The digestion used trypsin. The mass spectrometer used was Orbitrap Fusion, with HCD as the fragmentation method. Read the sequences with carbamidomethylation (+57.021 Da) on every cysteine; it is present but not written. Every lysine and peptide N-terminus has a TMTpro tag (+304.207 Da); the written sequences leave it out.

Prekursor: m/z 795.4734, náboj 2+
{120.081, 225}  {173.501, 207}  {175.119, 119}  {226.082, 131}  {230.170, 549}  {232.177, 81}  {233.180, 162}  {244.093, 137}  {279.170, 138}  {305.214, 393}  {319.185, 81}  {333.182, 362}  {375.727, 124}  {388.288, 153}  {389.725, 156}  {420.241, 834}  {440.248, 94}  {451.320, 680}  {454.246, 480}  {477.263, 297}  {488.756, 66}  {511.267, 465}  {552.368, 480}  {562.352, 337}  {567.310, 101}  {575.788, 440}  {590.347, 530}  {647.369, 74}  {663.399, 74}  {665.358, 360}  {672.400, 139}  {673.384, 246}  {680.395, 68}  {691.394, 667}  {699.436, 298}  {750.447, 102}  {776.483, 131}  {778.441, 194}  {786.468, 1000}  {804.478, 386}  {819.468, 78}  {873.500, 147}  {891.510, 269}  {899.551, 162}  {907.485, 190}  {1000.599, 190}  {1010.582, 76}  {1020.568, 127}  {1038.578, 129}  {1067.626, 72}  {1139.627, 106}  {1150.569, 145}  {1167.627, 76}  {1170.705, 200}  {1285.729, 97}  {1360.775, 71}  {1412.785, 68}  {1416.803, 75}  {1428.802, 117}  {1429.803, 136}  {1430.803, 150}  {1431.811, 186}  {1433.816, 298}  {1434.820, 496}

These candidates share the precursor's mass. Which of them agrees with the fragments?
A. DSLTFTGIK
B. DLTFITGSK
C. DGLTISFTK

DGLTISFTK (C). Matched fragment ions of the b and y series: 4 for A, 4 for B and 15 for C.

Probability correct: 0.99
Peak identities:
120.08  Imm-F
305.21  tag ion
420.24  b1
451.32  y1
477.26  b2
552.37  y2
562.35  a3
590.35  b3
663.40  a4
673.38  b4-H2O
691.39  b4
699.44  y3
776.48  a5
786.47  y4
804.48  b5
873.50  b6-H2O
891.51  b6
899.55  y5
1000.60  y6
1010.58  a7
1020.57  b7-H2O
1038.58  b7
1139.63  b8
1170.71  y8